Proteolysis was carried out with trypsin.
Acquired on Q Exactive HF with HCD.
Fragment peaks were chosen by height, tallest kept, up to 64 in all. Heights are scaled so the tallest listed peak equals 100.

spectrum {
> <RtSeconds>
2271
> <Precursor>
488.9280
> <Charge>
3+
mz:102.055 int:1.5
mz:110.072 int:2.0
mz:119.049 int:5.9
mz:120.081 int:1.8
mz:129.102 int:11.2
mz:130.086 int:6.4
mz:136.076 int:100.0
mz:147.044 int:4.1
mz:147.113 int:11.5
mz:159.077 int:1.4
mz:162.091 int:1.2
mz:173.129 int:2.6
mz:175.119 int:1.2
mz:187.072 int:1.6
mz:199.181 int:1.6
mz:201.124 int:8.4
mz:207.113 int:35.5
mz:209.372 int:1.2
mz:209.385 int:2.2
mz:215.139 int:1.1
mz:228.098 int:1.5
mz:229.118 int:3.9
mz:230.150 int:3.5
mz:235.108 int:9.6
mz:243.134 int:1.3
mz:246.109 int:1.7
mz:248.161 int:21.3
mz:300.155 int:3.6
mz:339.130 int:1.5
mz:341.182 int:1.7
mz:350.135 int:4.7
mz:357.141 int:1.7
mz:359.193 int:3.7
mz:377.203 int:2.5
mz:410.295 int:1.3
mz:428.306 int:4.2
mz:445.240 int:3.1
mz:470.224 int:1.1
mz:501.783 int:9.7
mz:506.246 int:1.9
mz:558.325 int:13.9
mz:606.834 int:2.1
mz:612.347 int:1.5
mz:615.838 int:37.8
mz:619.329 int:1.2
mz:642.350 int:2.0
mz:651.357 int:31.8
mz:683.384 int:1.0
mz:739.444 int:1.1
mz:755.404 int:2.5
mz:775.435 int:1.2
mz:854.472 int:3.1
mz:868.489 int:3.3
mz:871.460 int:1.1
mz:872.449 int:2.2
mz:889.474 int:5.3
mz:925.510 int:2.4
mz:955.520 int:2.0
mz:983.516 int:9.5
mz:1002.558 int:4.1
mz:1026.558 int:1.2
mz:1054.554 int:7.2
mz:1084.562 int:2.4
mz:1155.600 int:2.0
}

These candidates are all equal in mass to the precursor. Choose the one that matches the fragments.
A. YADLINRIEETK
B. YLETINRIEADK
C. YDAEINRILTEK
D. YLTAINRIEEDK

Answer A: YADLINRIEETK. How many b and y ions does each candidate match? 15 for A, 2 for B, 5 for C and 2 for D.

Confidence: 0.99
Annotation:
- 147.11: y1
- 248.16: y2
- 377.20: y3
- 506.25: y4
- 619.33: y5
- 775.44: y6
- 889.47: y7
- 445.24: y7++
- 1002.56: y8
- 501.78: y8++
- 558.33: y9++
- 615.84: y10++
- 651.36: y11++
- 235.11: b2
- 350.14: b3
- 129.10: y1-H2O
- 130.09: y1-NH3
- 230.15: y2-H2O
- 359.19: y3-H2O
- 871.46: y7-H2O
- 872.45: y7-NH3
- 606.83: y10-H2O++
- 642.35: y11-H2O++
- 207.11: a2
- 159.08: internal AD-CO
- 187.07: internal AD
- 201.12: internal DL-CO
- 215.14: internal IE-CO
- 229.12: internal DL
- 243.13: internal IE
- 300.16: internal ADL
- 102.06: immonium E
- 136.08: immonium Y